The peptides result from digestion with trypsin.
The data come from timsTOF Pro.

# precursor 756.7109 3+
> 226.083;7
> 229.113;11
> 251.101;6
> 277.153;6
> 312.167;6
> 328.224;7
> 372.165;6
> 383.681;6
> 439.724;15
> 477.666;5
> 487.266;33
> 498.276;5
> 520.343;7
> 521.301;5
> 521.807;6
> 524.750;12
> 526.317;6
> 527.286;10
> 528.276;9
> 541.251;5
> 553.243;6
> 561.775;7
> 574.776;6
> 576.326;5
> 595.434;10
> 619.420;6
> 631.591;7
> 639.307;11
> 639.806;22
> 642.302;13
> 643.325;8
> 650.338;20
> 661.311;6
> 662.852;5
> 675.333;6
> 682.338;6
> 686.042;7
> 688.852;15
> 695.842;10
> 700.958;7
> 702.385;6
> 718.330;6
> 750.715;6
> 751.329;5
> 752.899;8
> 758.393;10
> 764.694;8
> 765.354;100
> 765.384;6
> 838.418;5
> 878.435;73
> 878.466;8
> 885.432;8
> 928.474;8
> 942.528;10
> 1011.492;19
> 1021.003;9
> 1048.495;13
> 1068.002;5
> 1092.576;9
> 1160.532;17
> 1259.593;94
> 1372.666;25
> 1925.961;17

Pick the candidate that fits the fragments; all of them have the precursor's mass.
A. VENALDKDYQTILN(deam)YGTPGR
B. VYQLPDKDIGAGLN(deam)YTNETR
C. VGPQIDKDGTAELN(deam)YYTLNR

A
Count the b and y ions that match: 14 for A, 1 for B and 2 for C.

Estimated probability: 99%
Peak labels:
* 312.167 = y3-NH3
* 328.224 = int TIL
* 439.724 = y8^2
* 487.266 = y5
* 524.750 = b9^2
* 527.286 = b5
* 639.307 = b11^2
* 642.302 = b6
* 650.338 = y6
* 695.842 = b12^2
* 750.715 = p-H2O^3
* 765.354 = y7
* 878.435 = y8
* 885.432 = b8
* 1011.492 = y18-H2O^2
* 1048.495 = b9
* 1092.576 = y10
* 1259.593 = b11-H2O
* 1372.666 = b12-H2O
* 1925.961 = y17